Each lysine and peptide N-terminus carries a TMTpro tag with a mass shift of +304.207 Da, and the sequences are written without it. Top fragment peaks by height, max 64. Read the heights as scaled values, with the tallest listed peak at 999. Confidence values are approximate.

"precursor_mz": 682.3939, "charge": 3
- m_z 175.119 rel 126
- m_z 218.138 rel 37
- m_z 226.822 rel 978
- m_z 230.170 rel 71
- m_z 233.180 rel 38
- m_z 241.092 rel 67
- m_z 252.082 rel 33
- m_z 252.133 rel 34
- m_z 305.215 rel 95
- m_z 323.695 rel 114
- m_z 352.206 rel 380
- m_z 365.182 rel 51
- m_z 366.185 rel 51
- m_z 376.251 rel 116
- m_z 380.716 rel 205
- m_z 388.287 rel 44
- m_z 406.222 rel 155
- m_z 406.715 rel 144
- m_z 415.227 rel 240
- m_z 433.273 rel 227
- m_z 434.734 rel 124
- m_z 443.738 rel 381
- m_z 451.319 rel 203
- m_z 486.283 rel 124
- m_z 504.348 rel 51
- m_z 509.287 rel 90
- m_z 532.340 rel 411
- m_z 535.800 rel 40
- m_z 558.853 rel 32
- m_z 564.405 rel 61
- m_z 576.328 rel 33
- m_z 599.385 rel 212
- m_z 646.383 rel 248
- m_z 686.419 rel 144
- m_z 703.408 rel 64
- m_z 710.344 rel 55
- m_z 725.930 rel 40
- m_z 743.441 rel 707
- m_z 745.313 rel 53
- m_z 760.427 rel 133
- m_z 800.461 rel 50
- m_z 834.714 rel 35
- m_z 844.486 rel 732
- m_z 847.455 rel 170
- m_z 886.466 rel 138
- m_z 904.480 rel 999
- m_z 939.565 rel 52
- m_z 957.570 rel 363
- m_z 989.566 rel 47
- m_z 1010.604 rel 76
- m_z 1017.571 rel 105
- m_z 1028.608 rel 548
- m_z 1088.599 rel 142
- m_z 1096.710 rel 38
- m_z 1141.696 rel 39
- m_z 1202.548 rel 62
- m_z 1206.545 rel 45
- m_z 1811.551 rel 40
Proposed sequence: AGVNGGSGIALTGSPITLR
How sure: confident, 99%
Not ruled out: none close
Elemental formula: C82[13C]7H154N24[15N]2O28; Monoisotopic mass: 2044.1601 Da; Mass error: -0.1 ppm; Explained intensity: 59%; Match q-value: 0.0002; Measured neutral mass: 2044.160 Da; Residues whose order the peaks leave open: P15-L18
Labelled peaks:
mz,ion
175.119,y1
599.385,y5
686.419,y6
743.441,y7
844.486,y8
957.570,y9
1028.608,y10
1141.696,y11
376.251,b1
433.273,b2
532.340,b3
646.383,b4
703.408,b5
760.427,b6
847.455,b7
904.480,b8
1017.571,b9
1088.599,b10
939.565,y9-18
1010.604,y10-18
886.466,b8-18
504.348,a3
989.566,a9
305.215,intact tag

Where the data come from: The proteins were cleaved with trypsin. Instrument used: Orbitrap Fusion Lumos.